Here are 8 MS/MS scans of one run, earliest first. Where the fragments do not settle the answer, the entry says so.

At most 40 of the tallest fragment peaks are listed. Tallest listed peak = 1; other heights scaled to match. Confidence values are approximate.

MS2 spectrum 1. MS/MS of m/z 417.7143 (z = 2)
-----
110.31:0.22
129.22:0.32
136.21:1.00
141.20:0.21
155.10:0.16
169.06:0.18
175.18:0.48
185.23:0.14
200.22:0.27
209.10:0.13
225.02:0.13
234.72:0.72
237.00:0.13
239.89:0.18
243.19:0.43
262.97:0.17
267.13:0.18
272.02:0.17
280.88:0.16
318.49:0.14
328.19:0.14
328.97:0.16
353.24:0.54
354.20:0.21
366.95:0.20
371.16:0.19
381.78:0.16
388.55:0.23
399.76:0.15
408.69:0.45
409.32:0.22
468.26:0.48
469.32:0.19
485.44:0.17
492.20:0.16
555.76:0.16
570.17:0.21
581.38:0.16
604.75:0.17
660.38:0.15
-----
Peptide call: no confident match
Measured neutral mass: 833.414 Da

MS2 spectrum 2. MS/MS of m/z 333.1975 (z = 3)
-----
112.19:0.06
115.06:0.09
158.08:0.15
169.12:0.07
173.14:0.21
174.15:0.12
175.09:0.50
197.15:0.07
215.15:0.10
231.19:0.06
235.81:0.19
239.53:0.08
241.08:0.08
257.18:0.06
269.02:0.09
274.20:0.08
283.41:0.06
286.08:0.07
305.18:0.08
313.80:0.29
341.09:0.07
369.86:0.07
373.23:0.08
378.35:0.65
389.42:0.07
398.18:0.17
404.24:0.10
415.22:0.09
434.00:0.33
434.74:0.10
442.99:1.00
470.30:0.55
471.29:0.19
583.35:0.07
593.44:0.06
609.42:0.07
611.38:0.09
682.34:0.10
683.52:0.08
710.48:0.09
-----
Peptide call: IEERPVVR [0.99]
Calculated monoisotopic mass: 996.5716 Da
Precursor mass error: -1.0 ppm
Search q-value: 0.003
Measured neutral mass: 996.571 Da
Interpreted peaks:
442.99,y7(2+)
378.35,y6(2+)
470.30,y4
175.09,y1
471.29,y4 13C
235.81,y4(2+)
158.08,y1-NH3
215.15,a2
274.20,y2
373.23,y3
609.42,y5-NH3
257.18,y2-NH3

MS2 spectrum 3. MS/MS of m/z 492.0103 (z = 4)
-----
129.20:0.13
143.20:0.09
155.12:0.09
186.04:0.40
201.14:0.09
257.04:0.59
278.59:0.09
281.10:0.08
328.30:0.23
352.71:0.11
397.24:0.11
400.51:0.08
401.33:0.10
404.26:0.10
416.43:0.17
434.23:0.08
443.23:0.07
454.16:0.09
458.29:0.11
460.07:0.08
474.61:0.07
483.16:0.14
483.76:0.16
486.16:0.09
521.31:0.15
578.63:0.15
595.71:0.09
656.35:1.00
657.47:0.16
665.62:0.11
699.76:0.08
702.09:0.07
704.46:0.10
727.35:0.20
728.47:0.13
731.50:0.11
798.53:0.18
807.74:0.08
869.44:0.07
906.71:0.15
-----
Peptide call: no reliable match
Measured neutral mass: 1964.012 Da

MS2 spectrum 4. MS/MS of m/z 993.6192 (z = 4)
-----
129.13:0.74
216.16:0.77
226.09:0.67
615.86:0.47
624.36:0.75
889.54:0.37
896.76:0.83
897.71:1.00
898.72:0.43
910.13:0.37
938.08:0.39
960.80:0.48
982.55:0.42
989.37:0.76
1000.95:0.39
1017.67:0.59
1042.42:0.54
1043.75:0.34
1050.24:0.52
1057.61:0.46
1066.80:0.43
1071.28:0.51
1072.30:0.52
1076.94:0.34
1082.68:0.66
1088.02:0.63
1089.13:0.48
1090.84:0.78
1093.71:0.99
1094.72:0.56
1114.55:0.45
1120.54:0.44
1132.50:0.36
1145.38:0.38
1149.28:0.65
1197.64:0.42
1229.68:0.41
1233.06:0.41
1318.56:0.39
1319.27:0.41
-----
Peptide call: unidentified
Measured neutral mass: 3970.448 Da

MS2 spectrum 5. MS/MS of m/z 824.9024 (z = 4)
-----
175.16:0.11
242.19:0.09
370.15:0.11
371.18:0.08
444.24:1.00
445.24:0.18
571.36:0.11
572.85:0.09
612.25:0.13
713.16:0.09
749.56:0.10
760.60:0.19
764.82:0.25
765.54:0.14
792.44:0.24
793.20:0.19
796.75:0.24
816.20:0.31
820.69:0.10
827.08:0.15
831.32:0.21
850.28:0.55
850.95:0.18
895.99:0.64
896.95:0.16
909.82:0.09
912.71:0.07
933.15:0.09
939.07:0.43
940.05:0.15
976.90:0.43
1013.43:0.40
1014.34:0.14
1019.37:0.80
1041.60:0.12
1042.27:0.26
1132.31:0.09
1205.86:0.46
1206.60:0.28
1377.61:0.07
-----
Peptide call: no peptide assigned
Measured neutral mass: 3295.580 Da

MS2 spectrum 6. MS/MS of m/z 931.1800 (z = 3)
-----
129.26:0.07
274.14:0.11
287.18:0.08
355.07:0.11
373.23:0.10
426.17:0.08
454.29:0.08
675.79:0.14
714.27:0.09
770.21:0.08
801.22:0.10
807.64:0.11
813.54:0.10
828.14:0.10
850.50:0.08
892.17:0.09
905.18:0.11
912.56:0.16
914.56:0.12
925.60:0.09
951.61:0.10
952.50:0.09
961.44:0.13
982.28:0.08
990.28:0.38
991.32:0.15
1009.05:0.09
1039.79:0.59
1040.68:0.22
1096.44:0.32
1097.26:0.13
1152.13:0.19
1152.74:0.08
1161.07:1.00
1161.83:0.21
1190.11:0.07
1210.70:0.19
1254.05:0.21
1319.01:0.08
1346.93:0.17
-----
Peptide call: not identified
Measured neutral mass: 2790.518 Da

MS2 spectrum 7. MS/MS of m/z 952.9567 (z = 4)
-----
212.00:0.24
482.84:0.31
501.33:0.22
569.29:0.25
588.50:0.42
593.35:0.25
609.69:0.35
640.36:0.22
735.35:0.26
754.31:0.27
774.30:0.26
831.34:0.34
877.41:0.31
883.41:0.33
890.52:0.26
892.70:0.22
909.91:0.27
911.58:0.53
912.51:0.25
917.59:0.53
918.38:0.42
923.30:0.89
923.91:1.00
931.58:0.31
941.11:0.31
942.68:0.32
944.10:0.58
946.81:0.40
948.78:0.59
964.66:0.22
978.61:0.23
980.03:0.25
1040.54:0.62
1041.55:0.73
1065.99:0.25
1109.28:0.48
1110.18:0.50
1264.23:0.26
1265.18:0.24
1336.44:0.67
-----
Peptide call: no peptide assigned
Measured neutral mass: 3807.798 Da

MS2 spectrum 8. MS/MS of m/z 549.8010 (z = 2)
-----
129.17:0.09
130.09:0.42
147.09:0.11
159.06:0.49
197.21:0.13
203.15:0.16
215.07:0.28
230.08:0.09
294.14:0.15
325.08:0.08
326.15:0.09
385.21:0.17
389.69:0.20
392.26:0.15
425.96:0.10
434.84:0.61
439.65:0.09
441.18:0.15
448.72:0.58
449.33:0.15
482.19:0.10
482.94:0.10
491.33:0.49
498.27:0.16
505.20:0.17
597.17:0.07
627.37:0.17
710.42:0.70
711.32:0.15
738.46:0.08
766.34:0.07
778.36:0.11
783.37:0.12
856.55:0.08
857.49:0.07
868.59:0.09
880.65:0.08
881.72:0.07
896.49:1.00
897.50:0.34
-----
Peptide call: LDRLPDWLA [0.90]
Calculated monoisotopic mass: 1097.5869 Da
Precursor mass error: +0.5 ppm
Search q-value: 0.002
From protein: Diaminopimelate decarboxylase (lysA, A0A1S1NZ40)
Measured neutral mass: 1097.587 Da
Interpreted peaks:
896.49,b7
710.42,b6
448.72,b7(2+)
159.06,Imm-W
897.50,b7 13C
385.21,b3
203.15,y2
498.27,b4
711.32,b6 13C

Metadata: The sample originates from Methylorubrum extorquens PA1. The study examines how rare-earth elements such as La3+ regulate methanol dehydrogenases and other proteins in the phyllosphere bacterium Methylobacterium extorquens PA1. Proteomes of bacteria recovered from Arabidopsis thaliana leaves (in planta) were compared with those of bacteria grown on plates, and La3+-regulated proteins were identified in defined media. Digestion enzyme: trypsin. Data were collected with HCD fragmentation on Orbitrap Fusion. Fragment masses are of low resolution, good to about 0.5 m/z.